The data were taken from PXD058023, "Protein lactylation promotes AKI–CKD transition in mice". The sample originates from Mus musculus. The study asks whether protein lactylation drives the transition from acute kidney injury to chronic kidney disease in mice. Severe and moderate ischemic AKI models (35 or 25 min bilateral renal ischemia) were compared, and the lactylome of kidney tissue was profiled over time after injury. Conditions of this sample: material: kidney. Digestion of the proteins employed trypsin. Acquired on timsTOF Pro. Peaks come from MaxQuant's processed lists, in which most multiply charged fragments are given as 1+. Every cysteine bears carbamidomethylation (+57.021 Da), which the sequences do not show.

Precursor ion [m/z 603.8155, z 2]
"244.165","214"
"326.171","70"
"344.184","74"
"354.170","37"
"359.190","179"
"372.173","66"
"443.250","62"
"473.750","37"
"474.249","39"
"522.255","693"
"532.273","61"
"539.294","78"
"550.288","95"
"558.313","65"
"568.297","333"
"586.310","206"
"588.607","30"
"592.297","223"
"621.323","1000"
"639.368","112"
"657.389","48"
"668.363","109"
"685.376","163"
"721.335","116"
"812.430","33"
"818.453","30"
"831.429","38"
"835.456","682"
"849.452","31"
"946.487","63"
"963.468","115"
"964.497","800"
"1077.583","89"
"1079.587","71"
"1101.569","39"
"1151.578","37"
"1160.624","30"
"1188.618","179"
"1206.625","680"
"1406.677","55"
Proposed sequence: ELEK[hydroxyisobutyryl]VYDPK (probable)
Formula: C55H87N11O19
Theoretical neutral mass: 1205.6180 Da
Bond coverage: 7 of 8
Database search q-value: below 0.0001
Order not shown by the fragments: P8-K9
Fragment annotation: y2 at 244.165, a3 at 344.184, b3-H2O at 354.170, y3 at 359.190, b3 at 372.173, internal EK[hydroxyisobutyryl]V at 443.250, y7-H2O²⁺ at 473.750, y7-H2O²⁺ 13C at 474.249, y4 at 522.255, y8²⁺ at 539.294, a4 at 558.313, b4-H2O at 568.297, b4 at 586.310, internal K[hydroxyisobutyryl]VYD at 592.297, y5 at 621.323, b5 at 685.376, y6 at 835.456, y7-H2O at 946.487, b7 at 963.468, y7 at 964.497, y8 at 1077.583, prec at 1206.625